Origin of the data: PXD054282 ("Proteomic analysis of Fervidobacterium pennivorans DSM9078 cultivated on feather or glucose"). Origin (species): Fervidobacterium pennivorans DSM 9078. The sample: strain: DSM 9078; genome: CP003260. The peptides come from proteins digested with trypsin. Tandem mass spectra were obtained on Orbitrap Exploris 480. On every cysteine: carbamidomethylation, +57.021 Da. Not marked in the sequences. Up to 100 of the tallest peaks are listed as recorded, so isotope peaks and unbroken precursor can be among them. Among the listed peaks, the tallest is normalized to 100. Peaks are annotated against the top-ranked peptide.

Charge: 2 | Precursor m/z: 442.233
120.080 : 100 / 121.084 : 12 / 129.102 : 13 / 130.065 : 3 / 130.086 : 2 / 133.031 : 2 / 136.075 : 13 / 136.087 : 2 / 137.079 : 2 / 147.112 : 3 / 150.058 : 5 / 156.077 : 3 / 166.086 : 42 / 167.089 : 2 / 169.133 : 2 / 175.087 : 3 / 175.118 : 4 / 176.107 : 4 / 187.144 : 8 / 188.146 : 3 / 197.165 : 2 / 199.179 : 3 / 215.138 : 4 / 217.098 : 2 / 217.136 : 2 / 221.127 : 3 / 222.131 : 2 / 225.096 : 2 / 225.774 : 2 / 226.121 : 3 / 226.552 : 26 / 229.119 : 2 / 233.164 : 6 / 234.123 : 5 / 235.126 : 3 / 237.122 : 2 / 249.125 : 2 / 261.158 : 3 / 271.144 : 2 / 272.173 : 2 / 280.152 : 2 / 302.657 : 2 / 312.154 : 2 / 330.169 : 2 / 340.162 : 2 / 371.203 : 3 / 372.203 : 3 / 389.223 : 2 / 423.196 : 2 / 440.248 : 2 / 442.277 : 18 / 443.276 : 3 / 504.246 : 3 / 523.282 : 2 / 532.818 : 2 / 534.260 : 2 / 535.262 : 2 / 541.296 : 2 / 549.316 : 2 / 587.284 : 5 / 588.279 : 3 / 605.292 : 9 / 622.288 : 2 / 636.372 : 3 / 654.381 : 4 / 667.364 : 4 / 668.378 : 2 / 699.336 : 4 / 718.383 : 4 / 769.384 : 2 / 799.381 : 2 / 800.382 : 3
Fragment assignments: [(166.09, "y1+ +F"), (389.22, "b3+ +KM[Oxidation]I"), (504.25, "b4+ +D"), (605.29, "b5+ +T"), (718.38, "b6+ +L"), (261.16, "y2-H2O+"), (371.20, "b3-H2O+"), (440.25, "b4-CH4SO+"), (541.30, "b5-CH4SO+"), (587.28, "b5-H2O+"), (588.28, "b5-NH3+"), (654.38, "b6-CH4SO+"), (187.14, "TL-CO internal"), (215.14, "TL internal"), (229.12, "ID internal"), (120.08, "imm(F)"), (121.08, "imm(F) isotope"), (167.09, "y1+ isotope")]
Best match: KM[Oxidation]IDTLF
Confidence: high, 95%
Mods: oxidation on M2 | Theoretical neutral mass: 882.4521 Da | Intensity explained: 52% | Bonds covered: 4 of 6 | Source protein: ABC-type dipeptide transport system, periplasmic component (Ferpe_1837, H9UEE5) | Location: 338-344 | Organism: Fervidobacterium pennivorans | Precursor neutral mass: 882.451 Da | Termini: one end was not made by the enzyme